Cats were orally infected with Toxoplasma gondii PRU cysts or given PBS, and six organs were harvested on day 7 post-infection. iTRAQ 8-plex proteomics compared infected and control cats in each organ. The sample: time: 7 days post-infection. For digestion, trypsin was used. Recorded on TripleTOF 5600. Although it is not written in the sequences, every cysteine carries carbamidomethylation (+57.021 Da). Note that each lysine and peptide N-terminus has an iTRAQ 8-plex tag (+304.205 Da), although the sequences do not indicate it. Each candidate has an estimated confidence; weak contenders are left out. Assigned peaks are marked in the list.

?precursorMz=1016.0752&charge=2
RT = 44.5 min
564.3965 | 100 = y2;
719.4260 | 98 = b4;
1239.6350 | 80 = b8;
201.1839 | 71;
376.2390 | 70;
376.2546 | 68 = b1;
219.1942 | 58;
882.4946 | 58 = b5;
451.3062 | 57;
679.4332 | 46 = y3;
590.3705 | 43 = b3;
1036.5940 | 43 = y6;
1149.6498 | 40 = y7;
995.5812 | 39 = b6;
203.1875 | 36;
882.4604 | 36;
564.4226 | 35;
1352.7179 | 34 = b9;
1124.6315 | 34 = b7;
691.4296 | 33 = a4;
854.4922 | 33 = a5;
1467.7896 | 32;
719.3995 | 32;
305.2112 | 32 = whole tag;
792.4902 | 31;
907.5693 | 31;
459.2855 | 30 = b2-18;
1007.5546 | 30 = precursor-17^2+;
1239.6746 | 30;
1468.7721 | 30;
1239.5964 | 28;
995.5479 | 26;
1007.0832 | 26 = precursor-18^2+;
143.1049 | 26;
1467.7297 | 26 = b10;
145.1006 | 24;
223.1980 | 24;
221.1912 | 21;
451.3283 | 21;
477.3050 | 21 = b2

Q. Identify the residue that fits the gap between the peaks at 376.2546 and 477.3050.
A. The gap amounts to 101.0504; the matching residue is threonine (T) at residue mass 101.0477.

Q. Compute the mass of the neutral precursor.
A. With 1.00728 as the proton mass, (m/z − 1.00728) × 2 = 2030.136 Da.

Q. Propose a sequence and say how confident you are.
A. ATLEYLEDIDLK 0.99

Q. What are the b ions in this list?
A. b1, b2, b3, b4, b5, b6, b7, b8, b9 and b10.

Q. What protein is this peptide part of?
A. Peroxiredoxin-like 2A (PRXL2A, A0ABI7Z931), residues 98 to 109.